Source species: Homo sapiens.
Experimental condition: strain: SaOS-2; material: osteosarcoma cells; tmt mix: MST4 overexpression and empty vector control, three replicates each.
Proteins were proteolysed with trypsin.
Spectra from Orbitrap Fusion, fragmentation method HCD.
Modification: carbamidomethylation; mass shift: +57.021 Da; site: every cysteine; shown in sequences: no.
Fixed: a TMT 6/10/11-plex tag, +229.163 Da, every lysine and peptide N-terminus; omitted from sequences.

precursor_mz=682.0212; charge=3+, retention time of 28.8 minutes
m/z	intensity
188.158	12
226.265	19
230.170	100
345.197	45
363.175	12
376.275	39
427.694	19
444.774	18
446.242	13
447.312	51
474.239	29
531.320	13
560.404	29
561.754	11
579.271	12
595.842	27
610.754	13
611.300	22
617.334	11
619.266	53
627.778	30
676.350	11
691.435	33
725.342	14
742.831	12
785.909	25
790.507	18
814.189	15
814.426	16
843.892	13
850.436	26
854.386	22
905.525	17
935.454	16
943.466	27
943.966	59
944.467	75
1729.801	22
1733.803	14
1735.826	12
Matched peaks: 376.28 y1 | 447.31 y2 | 560.40 y3 | 691.44 y4 | 790.51 y5 | 905.53 y6 | 531.32 y7^2+ | 595.84 y8^2+ | 785.91 y11^2+ | 850.44 y12^2+ | 345.20 b1 | 474.24 b2 | 611.30 b3 | 725.34 b4 | 363.18 b4^2+ | 854.39 b5 | 427.69 b5^2+ | 627.78 b8^2+ | 742.83 b10^2+ | 561.75 b7-NH3^2+ | 619.27 b8-NH3^2+ | 446.24 a2 | 676.35 parent-NH3^3+ | 230.17 tag ion
Hits:
1. DEHNEERDVMLAK [near certain]
Modifications: only the fixed ones | Calculated monoisotopic mass: 2043.0461 Da | Explained intensity: 66% | Bonds covered: 12 of 12 | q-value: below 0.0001 | From protein: DNA replication licensing factor MCM5 (MCM5, P33992) | Protein's organism: Homo sapiens | Observed mass: 2043.042 Da | Residues whose order the peaks leave open: none